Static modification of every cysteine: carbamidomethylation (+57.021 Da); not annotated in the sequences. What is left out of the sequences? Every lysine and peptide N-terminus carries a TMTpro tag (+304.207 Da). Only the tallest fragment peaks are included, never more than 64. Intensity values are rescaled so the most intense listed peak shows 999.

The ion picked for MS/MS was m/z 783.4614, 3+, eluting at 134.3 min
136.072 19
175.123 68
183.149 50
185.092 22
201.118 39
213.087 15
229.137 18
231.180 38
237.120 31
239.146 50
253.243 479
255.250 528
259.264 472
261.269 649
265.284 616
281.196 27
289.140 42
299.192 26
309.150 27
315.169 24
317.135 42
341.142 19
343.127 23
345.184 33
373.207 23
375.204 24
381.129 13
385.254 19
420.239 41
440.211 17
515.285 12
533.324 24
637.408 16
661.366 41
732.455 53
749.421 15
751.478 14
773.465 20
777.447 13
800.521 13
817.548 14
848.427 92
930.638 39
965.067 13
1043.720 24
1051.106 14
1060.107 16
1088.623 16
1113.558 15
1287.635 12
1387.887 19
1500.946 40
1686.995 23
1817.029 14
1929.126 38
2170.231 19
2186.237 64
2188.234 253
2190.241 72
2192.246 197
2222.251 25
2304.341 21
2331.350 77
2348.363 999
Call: DLEADLGGTEILKPLR (prob. 90%)
Modified residues: only the fixed ones | Formula: C92[13C]14H180N22[15N]4O32 | Monoisotopic mass: 2347.3608 Da | Error: +0.7 ppm | Bonds covered: 9 of 15 | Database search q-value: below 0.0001 | Observed mass: 2347.362 Da | Order not fixed by the main ion series: A4-D5, L6-G8, T9-E10, P14-R16
Peak identities: y3+ = 385.254 | b1+ = 420.239 | b2+ = 533.324 | y8++ = 637.408 | prec-H2O+++ = 777.447 | y4-NH3+ = 800.521 | y4+ = 817.548 | b5+ = 848.427 | y5+ = 930.638 | y15++ = 965.067 | y6+ = 1043.720 | b10-H2O+ = 1287.635 | y11+ = 1500.946 | y13+ = 1686.995 | y15+ = 1929.126 | prec+ = 2348.363

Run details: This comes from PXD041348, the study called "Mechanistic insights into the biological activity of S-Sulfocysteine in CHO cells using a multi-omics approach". This sample is of Cricetulus griseus origin. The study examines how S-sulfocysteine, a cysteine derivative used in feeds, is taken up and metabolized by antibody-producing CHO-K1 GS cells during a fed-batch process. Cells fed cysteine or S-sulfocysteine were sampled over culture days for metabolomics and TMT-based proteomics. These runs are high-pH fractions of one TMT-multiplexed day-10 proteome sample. Sample details: run type: fraction series; strain: CHO-K1 GS; material: cells; extract: tryptic peptides, high pH reversed-phase fraction; fraction: fraction 3. enzyme=trypsin. Acquired on timsTOF Pro.